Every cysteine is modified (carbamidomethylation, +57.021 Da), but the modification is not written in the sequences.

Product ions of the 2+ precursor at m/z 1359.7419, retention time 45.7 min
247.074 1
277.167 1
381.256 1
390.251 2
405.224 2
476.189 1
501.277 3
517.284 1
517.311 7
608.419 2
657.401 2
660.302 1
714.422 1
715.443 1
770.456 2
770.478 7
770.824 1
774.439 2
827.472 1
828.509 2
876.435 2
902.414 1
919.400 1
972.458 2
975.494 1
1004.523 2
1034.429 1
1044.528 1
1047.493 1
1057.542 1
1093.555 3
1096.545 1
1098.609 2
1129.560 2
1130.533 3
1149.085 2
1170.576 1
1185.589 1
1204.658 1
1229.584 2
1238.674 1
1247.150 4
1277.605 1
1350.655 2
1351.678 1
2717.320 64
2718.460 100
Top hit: ILPVLAYGPSSPYGVLSTEASVGAITR (uncertain, 60%)
Ions assigned:
247.074 1 unassigned
277.167 1 unassigned
381.256 1 unassigned
390.251 2 unassigned
405.224 2 unassigned
476.189 1 unassigned
501.277 3 unassigned
517.284 1 unassigned
517.311 7 y5
608.419 2 unassigned
657.401 2 unassigned
660.302 1 unassigned
714.422 1 unassigned
715.443 1 unassigned
770.456 2 unassigned
770.478 7 b7
770.824 1 unassigned
774.439 2 y8
827.472 1 unassigned
828.509 2 unassigned
876.435 2 unassigned
902.414 1 unassigned
919.400 1 unassigned
972.458 2 unassigned
975.494 1 unassigned
1004.523 2 y10
1034.429 1 unassigned
1044.528 1 unassigned
1047.493 1 unassigned
1057.542 1 unassigned
1093.555 3 unassigned
1096.545 1 unassigned
1098.609 2 b11
1129.560 2 unassigned
1130.533 3 unassigned
1149.085 2 unassigned
1170.576 1 unassigned
1185.589 1 unassigned
1204.658 1 y12
1229.584 2 unassigned
1238.674 1 unassigned
1247.150 4 unassigned
1277.605 1 unassigned
1350.655 2 unassigned
1351.678 1 unassigned
2717.320 64 unassigned
2718.460 100 parent

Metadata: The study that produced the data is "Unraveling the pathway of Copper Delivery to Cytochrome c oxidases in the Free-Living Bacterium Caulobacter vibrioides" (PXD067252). Sample species: Caulobacter vibrioides NA1000. Experimental condition: strain: NA1000; material: whole cells. Enzyme: trypsin. The experiment used timsTOF Pro as its mass spectrometer.